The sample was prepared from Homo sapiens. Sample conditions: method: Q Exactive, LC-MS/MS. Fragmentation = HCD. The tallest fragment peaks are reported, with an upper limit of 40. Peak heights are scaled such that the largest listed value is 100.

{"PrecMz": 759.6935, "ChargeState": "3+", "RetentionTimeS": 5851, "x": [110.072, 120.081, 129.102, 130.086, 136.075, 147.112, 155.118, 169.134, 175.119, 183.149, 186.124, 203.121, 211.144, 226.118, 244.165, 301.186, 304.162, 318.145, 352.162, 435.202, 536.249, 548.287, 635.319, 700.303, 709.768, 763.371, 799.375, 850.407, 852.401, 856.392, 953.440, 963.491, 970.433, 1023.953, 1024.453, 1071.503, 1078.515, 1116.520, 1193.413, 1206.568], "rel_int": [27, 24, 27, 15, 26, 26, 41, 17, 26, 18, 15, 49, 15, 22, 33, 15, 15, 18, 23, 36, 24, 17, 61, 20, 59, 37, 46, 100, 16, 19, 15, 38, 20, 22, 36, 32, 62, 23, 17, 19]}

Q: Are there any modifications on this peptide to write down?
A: The answer is no.

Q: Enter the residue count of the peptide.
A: 20 residues in total.

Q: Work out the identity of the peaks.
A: imm(H) (110.07), imm(F) (120.08), y1 (175.12), y2 (304.16), b3 (352.16), y3 (435.20), b10^2+ (536.25), y4 (548.29), y5 (635.32), b6 (700.30), y6 (763.37), b7 (799.38), y7 (850.41), b8 (856.39), y8 (963.49), b9 (970.43), y9 (1078.52), y10 (1206.57)

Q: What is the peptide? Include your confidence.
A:
1. VDHFSNVGNTQDLSQSIMER 99%